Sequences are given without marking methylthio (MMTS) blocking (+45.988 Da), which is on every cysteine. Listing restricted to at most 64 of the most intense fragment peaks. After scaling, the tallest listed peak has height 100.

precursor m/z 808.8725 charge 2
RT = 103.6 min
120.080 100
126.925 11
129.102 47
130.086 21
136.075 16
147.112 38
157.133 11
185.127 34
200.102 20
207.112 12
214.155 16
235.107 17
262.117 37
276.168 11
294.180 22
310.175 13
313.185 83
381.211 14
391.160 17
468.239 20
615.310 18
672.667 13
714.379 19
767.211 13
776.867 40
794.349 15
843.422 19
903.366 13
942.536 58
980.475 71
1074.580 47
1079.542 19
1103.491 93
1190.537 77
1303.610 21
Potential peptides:
1. FNEM[Oxidation]VHEVFSSFK [0.99]
Chemical formula: C74H105N17O22S | Monoisotopic mass: 1615.7341 Da | Precursor error: -2.2 ppm | Species: Saccharomyces cerevisiae | Measured neutral mass: 1615.730 Da | Stretches of unproven order: F1-N2
Peak identities: imm. F 120.08; y1-H2O 129.10; y1-NH3 130.09; y1 147.11; b2 262.12; y2-H2O 276.17; y2 294.18; y3 381.21; b3 391.16; y4 468.24; y5 615.31; y6 714.38; precursor-CH4SO(2+) 776.87; y7 843.42; b7 903.37; y8 980.48; y9 1079.54
Likely interfering peptide: LAQLSPEEQFYYK, 2+, precursor 808.40. Ions: b2 185.13; y2 310.18; b3 313.19; y8 1103.49; y9 1190.54; y10 1303.61

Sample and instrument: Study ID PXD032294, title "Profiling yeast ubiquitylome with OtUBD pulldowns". The origin of the sample is Saccharomyces cerevisiae. Recorded for this sample: material: whole cell lysate, affinity pulldown eluate; medium: YPD; time: mid-exponential phase. Proteolysis: trypsin. Instrument = Q Exactive.